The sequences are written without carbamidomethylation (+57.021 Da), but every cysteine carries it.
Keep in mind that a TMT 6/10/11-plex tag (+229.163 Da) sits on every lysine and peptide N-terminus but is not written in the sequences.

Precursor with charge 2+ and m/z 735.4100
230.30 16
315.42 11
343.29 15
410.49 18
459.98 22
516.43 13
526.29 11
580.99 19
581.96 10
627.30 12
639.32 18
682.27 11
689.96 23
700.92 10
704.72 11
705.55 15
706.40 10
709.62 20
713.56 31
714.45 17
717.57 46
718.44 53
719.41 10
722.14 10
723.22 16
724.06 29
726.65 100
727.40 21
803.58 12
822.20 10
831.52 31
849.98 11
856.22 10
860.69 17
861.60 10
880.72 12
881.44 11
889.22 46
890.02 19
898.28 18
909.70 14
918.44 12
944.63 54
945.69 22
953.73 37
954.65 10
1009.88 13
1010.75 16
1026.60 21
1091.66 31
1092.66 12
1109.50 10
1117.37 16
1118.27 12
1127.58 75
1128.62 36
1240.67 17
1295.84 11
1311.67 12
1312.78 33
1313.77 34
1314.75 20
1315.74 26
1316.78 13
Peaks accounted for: 526.29 y4; 639.32 y5; 1026.60 y8; 1127.58 y9; 343.29 b1; 718.44 b4; 831.52 b5; 944.63 b6; 1091.66 b7; 1295.84 b9; 315.42 a1; 726.65 precursor-H2O++; 719.41 b4 iso1; 945.69 b6 iso1; 1092.66 b7 iso1; 1128.62 y9 iso1
Match: ITNCILFFGR (0.99)
Theoretical neutral mass: 1468.8063 Da
Precursor error: -0.6 ppm
Explained intensity: 38%
Bond coverage: 7 of 9
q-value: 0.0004
Observed mass: 1468.805 Da

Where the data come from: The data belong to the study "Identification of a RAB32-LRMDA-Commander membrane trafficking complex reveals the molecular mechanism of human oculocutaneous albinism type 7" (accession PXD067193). The origin of the sample is Homo sapiens. Sample details: material: GFP-trap pulldown from cultured cells; treatment: GFP-trap pull-down; method: TMT 10plex, high-pH fractionated, SPS-MS3, Proteome Discoverer result file. Protein digestion was performed with trypsin. Fragmentation = CID. Fragments were measured at unit resolution, so match them within 0.5 m/z.